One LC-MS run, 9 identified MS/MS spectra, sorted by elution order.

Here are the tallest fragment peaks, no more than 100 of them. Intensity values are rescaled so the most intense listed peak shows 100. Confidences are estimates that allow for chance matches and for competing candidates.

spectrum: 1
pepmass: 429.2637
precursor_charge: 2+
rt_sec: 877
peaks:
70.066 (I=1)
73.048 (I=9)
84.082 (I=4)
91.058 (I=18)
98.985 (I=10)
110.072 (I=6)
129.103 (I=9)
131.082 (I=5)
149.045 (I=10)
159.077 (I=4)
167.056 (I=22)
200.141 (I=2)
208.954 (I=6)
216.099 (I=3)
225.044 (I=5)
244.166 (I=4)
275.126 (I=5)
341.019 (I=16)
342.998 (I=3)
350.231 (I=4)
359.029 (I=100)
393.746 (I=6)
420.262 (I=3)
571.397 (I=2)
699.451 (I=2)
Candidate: ASGAAKKPK
Assignment confidence: high
Theoretical neutral mass: 856.5131 Da; Error: -0.2 ppm; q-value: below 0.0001
Fragment matches: 244.166 is y2 +PK; 571.397 is y5 +AKK; 699.451 is y7 +GA; 350.231 is y7++; 393.746 is y8++ +S; 159.077 is b2 +AS; 216.099 is b3 +G; 129.103 is y1-H2O; 131.082 is a2; 420.262 is precursor-H2O++; 70.066 is immonium P; 84.082 is immonium K-NH3

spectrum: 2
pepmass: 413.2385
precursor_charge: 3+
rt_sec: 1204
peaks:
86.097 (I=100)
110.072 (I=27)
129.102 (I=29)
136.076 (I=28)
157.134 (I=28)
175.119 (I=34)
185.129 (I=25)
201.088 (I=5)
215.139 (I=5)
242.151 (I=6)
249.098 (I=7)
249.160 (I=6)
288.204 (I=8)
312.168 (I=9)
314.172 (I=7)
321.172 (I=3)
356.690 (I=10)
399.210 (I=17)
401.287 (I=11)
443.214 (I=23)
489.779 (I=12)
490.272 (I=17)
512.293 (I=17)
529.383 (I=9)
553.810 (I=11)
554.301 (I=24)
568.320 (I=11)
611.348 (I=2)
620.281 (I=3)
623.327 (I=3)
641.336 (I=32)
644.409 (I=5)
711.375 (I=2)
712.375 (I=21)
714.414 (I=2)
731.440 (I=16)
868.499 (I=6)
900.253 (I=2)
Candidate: LQQHSDKIIR
Assignment confidence: very high
Theoretical neutral mass: 1236.6939 Da; Error: -0.2 ppm; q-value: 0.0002
Fragment matches: 175.119 is y1 +R; 288.204 is y2 +I; 401.287 is y3 +I; 529.383 is y4 +K; 644.409 is y5 +D; 731.440 is y6 +S; 868.499 is y7 +H; 242.151 is b2 +LQ; 714.414 is y6-NH3; 489.779 is y8-H2O++; 490.272 is y8-NH3++; 553.810 is y9-H2O++; 554.301 is y9-NH3++; 86.097 is immonium L/I; 110.072 is immonium H

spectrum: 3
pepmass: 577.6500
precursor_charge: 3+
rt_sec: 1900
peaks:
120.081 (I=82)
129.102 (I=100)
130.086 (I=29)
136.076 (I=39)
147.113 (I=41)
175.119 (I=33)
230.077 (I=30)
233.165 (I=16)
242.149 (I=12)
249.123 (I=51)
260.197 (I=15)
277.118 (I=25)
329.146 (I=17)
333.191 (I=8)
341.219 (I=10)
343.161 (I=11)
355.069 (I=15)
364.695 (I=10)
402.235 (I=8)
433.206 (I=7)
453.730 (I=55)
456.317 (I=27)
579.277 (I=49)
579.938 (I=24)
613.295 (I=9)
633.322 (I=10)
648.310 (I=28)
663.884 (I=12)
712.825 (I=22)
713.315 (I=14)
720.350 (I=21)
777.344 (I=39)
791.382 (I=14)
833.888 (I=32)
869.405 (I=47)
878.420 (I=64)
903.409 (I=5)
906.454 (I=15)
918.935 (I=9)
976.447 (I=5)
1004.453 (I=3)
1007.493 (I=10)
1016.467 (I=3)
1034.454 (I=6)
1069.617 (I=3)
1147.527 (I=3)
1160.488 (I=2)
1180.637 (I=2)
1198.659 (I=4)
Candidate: MSSVKEEQDIKPVIK
Assignment confidence: high
Theoretical neutral mass: 1729.9284 Da; Error: -0.1 ppm; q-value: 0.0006
Fragment matches: 147.113 is y1 +K; 260.197 is y2 +I; 456.317 is y4 +PV; 1069.617 is y9; 1198.659 is y10 +E; 663.884 is y11++ +K; 1147.527 is b10; 129.102 is y1-H2O; 130.086 is y1-NH3

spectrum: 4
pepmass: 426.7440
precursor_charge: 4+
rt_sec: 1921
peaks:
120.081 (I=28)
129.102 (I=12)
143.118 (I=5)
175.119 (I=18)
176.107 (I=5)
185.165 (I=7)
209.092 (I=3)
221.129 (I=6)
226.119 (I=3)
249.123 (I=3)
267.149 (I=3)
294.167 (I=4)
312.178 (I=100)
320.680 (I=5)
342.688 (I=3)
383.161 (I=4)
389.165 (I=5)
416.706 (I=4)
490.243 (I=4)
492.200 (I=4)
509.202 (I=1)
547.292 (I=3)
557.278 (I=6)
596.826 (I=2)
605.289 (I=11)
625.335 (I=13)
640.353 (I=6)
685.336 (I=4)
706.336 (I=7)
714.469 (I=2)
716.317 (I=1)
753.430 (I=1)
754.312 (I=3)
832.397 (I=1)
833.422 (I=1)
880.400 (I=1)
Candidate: VLNKGVENPLPDRPR
Assignment confidence: high
Theoretical neutral mass: 1702.9479 Da; Error: -0.6 ppm; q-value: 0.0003
Fragment matches: 175.119 is y1 +R; 640.353 is y5; 320.680 is y5++; 753.430 is y6 +L; 547.292 is y9++ +ENP; 596.826 is y10++ +V; 625.335 is y11++ +G; 185.165 is a2

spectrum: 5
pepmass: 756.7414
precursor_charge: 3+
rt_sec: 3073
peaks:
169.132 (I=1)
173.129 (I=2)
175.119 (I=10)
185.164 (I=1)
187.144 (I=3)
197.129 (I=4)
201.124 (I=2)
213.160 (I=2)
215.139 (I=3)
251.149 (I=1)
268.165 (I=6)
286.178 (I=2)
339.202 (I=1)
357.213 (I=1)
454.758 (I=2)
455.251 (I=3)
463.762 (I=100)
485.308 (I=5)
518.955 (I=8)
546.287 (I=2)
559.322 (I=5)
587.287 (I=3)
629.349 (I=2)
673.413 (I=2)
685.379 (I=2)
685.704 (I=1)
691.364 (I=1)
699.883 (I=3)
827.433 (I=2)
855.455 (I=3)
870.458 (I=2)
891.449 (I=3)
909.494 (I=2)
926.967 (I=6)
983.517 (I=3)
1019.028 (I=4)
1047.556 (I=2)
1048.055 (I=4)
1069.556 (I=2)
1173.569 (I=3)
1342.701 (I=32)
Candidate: LTALAEDRPLFDGPGRPSVTR
Assignment confidence: high
Theoretical neutral mass: 2267.2022 Da; Error: +0.1 ppm; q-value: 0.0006
Fragment matches: 175.119 is y1 +R; 559.322 is y5; 463.762 is y9++; 699.883 is y13++; 215.139 is b2 +LT; 286.178 is b3 +A; 1342.701 is b12; 855.455 is b16++; 1047.556 is b20++; 909.494 is y9-NH3; 454.758 is y9-H2O++; 455.251 is y9-NH3++; 891.449 is y16-NH3++; 926.967 is y17-NH3++; 983.517 is y18-NH3++; 1019.028 is y19-NH3++; 1069.556 is y20-NH3++; 197.129 is b2-H2O; 268.165 is b3-H2O; 691.364 is b13-H2O++; 187.144 is a2; 173.129 is int(VT-CO); 201.124 is int(VT); 357.213 is int(TALA); 1048.055 is b20++ 13C

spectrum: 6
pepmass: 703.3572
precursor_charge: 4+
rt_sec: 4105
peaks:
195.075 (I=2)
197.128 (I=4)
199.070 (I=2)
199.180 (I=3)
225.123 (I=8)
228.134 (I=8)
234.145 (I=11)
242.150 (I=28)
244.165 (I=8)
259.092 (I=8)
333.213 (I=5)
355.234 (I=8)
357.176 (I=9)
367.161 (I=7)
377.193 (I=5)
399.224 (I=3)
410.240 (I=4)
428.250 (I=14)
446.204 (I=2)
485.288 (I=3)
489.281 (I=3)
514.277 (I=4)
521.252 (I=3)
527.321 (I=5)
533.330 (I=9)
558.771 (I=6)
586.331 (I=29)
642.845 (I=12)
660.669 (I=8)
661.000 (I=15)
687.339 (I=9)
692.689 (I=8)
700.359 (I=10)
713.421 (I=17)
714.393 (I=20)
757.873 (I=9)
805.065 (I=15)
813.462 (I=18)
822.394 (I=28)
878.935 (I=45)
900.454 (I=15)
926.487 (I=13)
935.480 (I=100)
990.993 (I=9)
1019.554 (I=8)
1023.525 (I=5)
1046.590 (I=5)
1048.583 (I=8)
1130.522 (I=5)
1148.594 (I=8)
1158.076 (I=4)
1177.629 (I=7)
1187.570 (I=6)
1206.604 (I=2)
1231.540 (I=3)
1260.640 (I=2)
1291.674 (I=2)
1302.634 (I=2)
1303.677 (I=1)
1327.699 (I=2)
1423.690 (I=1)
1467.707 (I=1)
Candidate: ALVDPGPDFVVCDEGHILKNEASAVSK
Assignment confidence: high
Theoretical neutral mass: 2809.3956 Da; Error: +1.4 ppm; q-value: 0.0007
Fragment matches: 234.145 is y2 +SK; 333.213 is y3 +V; 1046.590 is y10; 900.454 is y17++; 1023.525 is y19++ +FV; 1158.076 is y22++ +GPD; 1206.604 is y23++ +P; 399.224 is b4

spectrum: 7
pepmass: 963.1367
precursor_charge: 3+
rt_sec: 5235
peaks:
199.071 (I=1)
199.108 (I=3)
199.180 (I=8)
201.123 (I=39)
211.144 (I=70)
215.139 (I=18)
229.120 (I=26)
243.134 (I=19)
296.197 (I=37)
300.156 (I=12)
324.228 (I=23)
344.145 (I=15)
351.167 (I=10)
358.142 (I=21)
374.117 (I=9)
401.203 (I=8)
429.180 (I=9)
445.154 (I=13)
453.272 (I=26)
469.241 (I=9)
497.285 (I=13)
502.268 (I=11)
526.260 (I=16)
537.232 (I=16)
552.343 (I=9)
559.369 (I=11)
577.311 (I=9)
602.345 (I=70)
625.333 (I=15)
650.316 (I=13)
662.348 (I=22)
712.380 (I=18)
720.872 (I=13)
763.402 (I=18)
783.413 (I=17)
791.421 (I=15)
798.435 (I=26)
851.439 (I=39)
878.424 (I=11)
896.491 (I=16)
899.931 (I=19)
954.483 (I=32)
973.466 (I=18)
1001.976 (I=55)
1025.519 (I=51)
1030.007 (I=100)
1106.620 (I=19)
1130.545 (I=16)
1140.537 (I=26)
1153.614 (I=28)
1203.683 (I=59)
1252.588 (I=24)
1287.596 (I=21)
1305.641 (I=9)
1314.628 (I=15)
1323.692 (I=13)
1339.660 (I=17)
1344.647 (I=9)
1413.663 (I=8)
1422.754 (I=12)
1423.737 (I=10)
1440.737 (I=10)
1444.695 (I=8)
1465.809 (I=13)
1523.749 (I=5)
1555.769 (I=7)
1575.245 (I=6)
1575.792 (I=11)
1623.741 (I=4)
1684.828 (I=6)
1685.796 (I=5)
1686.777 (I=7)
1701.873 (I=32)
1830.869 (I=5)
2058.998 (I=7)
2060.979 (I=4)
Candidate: VTLADEEAPMEPENEKILDILGETCK
Assignment confidence: high
Theoretical neutral mass: 2886.3878 Da; Error: +0.1 ppm; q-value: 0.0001
Fragment matches: 351.167 is y3 +TCK; 537.232 is y5 +GE; 650.316 is y6 +L; 763.402 is y7 +I; 878.424 is y8 +D; 1701.873 is y15; 851.439 is y15++; 2058.998 is y18 +PME; 1030.007 is y18++; 1287.596 is y23++; 201.123 is b2 +VT; 1684.828 is y15-NH3; 296.197 is b3-H2O; 300.156 is int(LAD); 358.142 is int(PME); 374.117 is int(DEE); 401.203 is int(TLAD); 429.180 is int(EAPM); 445.154 is int(ADEE)
Apparently also in the isolation window: VEVPGTFVGPPSM[+15.9949]PSGMPPLLASQPQPR (3+, m/z 963.82): 229.120 is b2; 497.285 is y4; 783.413 is y7; 896.491 is y8; 1203.683 is y11; 1686.777 is b17

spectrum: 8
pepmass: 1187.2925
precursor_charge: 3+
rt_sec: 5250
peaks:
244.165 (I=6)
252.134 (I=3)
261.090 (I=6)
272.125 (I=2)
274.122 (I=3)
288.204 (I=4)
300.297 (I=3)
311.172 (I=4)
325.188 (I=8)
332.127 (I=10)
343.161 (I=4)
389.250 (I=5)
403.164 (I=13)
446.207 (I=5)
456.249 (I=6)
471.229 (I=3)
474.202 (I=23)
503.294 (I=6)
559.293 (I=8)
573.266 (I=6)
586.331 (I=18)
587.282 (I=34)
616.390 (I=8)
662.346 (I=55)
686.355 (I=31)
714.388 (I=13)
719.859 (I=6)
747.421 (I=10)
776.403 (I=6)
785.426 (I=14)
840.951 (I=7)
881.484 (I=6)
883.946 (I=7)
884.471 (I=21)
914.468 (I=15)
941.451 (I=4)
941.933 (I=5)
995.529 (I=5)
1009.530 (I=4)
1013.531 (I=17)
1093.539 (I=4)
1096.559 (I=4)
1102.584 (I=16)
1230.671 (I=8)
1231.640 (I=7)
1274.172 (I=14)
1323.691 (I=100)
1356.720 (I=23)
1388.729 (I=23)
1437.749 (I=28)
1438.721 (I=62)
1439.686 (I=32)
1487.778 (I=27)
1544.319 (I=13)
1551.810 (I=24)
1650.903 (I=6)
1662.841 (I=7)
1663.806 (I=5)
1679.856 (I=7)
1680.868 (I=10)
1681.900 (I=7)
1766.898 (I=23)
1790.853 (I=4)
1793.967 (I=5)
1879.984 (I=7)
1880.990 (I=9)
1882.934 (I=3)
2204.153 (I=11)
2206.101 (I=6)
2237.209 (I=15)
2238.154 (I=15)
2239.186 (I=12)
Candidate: AAMEALVVEVSKQPNIISQLDPVNEHMLNTIR
Assignment confidence: very high
Theoretical neutral mass: 3558.8538 Da; Error: +0.5 ppm; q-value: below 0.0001
Fragment matches: 288.204 is y2 +IR; 389.250 is y3 +T; 503.294 is y4 +N; 616.390 is y5 +L; 747.421 is y6 +M; 884.471 is y7 +H; 1323.691 is y11; 662.346 is y11++; 1438.721 is y12 +D; 719.859 is y12++; 1551.810 is y13 +L; 776.403 is y13++; 1679.856 is y14 +Q; 1766.898 is y15 +S; 883.946 is y15++; 1879.984 is y16 +I; 2204.153 is y19 +PNI; 1102.584 is y19++; 1230.671 is y21++ +KQ; 1437.749 is y25++; 274.122 is b3 +AAM; 403.164 is b4 +E; 474.202 is b5 +A; 587.282 is b6 +L; 686.355 is b7 +V; 785.426 is b8 +V; 914.468 is b9 +E; 1013.531 is b10 +V; 1356.720 is b13 +SKQ; 1680.868 is b16 +PNI; 840.951 is b16++; 1793.967 is b17 +I; 1880.990 is b18 +S; 2237.209 is b21 +QLD; 1274.172 is b24++ +PVN; 1662.841 is y14-NH3; 995.529 is b10-H2O; 446.207 is a5; 559.293 is a6; 261.090 is int(ME); 311.172 is int(PVN); 325.188 is int(PNI); 332.127 is int(AME); 343.161 is int(VNE)

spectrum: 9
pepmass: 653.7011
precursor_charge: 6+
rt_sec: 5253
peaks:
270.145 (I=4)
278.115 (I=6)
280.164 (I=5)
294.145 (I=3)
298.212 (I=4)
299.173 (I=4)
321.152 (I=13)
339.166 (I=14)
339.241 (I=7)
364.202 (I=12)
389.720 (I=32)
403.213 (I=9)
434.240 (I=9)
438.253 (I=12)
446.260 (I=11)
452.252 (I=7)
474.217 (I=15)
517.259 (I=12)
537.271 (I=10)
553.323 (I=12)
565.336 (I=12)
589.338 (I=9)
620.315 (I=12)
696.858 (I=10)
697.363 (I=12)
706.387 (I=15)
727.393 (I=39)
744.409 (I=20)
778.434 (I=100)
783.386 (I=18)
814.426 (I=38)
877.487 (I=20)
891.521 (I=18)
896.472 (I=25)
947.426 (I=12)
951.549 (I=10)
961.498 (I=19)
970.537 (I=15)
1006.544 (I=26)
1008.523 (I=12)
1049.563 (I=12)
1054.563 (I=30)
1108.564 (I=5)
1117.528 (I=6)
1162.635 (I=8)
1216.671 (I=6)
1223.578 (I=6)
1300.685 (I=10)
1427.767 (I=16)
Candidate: VFPMDAKPSLLTPPGSILISSPIKPNPLDLPQLQHR
Assignment confidence: high
Theoretical neutral mass: 3916.1649 Da; Error: -0.5 ppm; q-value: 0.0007
Fragment matches: 553.323 is y4; 778.434 is y6 +PQ; 389.720 is y6++; 891.521 is y7 +L; 446.260 is y7++; 1006.544 is y8 +D; 1216.671 is y10 +PL; 1427.767 is y12 +PN; 589.338 is y15+++ +PIK; 970.537 is y17++ +SS; 1300.685 is b12; 339.166 is int(PPGS); 339.241 is int(PIK); 452.252 is int(PPGSI); 565.336 is int(PPGSIL)

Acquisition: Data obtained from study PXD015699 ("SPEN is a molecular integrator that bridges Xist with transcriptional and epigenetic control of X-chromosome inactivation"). Material from Mus musculus was analysed. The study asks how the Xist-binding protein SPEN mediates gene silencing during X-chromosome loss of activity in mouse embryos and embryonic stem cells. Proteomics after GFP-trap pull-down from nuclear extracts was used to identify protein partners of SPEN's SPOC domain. Conditions of this sample: material: nuclear extract; extract: GFP-trap immunoprecipitate. The proteins were cleaved with trypsin. MS2 spectra: HCD, acquired on Q Exactive HF-X.